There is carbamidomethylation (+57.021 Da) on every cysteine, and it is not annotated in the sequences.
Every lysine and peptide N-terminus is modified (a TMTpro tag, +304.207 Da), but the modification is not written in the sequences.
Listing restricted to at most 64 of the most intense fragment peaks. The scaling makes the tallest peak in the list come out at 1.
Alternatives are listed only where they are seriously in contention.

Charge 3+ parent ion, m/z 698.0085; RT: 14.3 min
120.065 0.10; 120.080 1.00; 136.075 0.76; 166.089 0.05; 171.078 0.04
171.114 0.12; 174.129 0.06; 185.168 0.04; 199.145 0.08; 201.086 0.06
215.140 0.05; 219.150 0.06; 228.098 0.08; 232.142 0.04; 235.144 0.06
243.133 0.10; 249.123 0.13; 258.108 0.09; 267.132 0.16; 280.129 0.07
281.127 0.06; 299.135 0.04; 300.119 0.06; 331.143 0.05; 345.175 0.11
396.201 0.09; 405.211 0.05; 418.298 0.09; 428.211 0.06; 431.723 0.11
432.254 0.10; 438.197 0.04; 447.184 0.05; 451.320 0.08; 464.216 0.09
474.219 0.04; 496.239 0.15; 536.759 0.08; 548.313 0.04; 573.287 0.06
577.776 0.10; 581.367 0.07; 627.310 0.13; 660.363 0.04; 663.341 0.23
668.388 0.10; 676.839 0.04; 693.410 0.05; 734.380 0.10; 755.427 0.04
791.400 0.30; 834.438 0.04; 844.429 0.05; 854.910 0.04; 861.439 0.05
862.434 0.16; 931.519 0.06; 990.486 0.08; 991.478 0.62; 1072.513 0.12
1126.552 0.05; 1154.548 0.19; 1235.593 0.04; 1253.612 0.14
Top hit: WGDAGAEYVVESTGVFT
Confidence: very strong, 99%
Other candidates: n/a
Formula: C89[13C]7H139N19[15N]2O31
Calculated mass: 2091.0121 Da
Error: -4.0 ppm
Backbone bonds with an ion: 10 of 16
From protein: Glyceraldehyde-3-phosphate dehydrogenase (GAPDH, P04406)
Position in protein: 87-103
Protein's organism: Homo sapiens
Observed mass: 2091.004 Da
Labelled peaks:
120.07,y1 +T
267.13,y2 +F
548.31,b2 +WG
663.34,b3 +D
734.38,b4 +A
791.40,b5 +G
862.43,b6 +A
991.48,b7 +E
1154.55,b8 +Y
1253.61,b9 +V
249.12,y2-H2O
405.21,y4-H2O
844.43,b6-H2O
1235.59,b9-H2O
834.44,a6
1126.55,a8
199.15,VV internal
201.09,AE internal
258.11,GAE internal
345.18,STGV internal
120.08,imm(F)
136.08,imm(Y)

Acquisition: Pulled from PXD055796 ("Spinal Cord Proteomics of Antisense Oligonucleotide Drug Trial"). Material from Homo sapiens was analysed. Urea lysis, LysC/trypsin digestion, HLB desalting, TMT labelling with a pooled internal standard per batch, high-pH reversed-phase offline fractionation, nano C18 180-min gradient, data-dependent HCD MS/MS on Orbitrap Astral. enzyme=trypsin. The mass spectrometer used was Orbitrap Astral, with HCD as the fragmentation method.